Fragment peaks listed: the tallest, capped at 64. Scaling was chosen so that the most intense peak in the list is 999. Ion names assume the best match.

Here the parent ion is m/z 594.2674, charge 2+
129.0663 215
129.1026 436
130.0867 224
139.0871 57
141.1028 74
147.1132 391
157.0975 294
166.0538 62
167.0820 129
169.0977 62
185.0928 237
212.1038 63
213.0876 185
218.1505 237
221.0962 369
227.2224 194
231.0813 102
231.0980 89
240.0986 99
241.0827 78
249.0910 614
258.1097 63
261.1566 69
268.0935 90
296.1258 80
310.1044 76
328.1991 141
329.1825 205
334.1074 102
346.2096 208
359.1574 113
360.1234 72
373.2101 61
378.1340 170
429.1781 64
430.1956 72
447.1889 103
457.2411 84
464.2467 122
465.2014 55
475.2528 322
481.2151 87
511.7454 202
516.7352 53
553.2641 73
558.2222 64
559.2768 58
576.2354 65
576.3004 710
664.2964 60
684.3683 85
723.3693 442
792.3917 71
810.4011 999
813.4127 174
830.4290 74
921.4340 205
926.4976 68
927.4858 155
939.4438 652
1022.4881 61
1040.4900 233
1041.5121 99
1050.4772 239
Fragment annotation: y1 +K 147.11, y2 +A 218.15, y3 +Q 346.21, y4 +E 475.25, y5 +T 576.30, y6 +F 723.37, y7 +S 810.40, y8 +E 939.44, y9 +T 1040.49, b2 +M(+15.99)T 249.09, b3 +E 378.13, y1-H2O 129.10, y1-NH3 130.09, y3-H2O 328.20, y3-NH3 329.18, y4-H2O 457.24, y5-NH3 559.28, y7-H2O 792.39, y8-H2O 921.43, y9-H2O 1022.49, y9-H2O 2+ 511.75, b2-CH4SO 185.09, b2-H2O 231.08, b3-H2O 360.12, a2 221.10, int(TE-H2O) 213.09, int(TE) 231.10, int(EQ-H2O) 240.10, int(EQ) 258.11, int(TEQ) 359.16, int(TEQA) 430.20, int(TESF) 465.20
Possible identities: {"M(+15.99)TESFTEQAK": "confident, 99%"}
PTMs: oxidation on M1
Calculated monoisotopic mass: 1186.5176 Da
Precursor error: +2.2 ppm
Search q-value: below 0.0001
Observed mass: 1186.520 Da

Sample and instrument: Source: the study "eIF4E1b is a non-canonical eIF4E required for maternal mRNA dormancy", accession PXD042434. Material from Danio rerio was analysed. Enzyme used for proteolysis: trypsin. Dissociation method: HCD.